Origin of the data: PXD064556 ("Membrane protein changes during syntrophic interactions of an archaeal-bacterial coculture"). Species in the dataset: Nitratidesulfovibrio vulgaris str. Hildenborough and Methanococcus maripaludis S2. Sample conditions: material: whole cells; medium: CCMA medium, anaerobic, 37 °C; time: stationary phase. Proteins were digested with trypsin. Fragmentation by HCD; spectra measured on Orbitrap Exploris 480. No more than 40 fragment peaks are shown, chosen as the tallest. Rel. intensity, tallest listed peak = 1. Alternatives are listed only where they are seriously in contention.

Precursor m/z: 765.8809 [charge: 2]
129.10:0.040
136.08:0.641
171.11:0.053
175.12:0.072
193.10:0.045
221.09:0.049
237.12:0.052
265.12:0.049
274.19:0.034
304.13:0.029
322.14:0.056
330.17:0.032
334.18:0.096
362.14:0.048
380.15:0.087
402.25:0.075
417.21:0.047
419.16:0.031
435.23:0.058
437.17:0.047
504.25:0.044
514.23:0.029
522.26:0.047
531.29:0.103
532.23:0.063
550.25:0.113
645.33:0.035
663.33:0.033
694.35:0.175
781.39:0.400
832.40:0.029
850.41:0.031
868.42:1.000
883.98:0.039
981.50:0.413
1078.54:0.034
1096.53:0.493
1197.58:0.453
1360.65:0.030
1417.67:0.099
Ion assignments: 175.12 (y1), 274.19 (y2), 402.25 (y3), 531.29 (y4), 694.35 (y5), 781.39 (y6), 868.42 (y7), 981.50 (y8), 1096.53 (y9), 1197.58 (y10), 1360.65 (y11), 1417.67 (y12), 171.11 (b2), 334.18 (b3), 435.23 (b4), 550.25 (b5), 663.33 (b6), 850.41 (y7-H2O), 645.33 (b6-H2O), 522.26 (a5), 193.10 (int. GY-CO), 221.09 (int. GY), 237.12 (int. YT-CO), 265.12 (int. YT), 304.13 (int. GYT-H2O), 322.14 (int. GYT), 330.17 (int. TDL), 362.14 (int. YTD-H2O), 380.15 (int. YTD), 437.17 (int. GYTD), 136.08 (Y immonium)
Best match: LGYTDLSSYEQVR (prob. 99%)
Mods: none | Monoisotopic mass: 1529.7362 Da | Share of listed intensity explained: 93% | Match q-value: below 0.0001 | Protein match: Glutamate synthase domain-containing protein (DVU_0671, Q72EA7) | Position in protein: 278-290 | Measured neutral mass: 1529.747 Da | Residues whose order the peaks leave open: none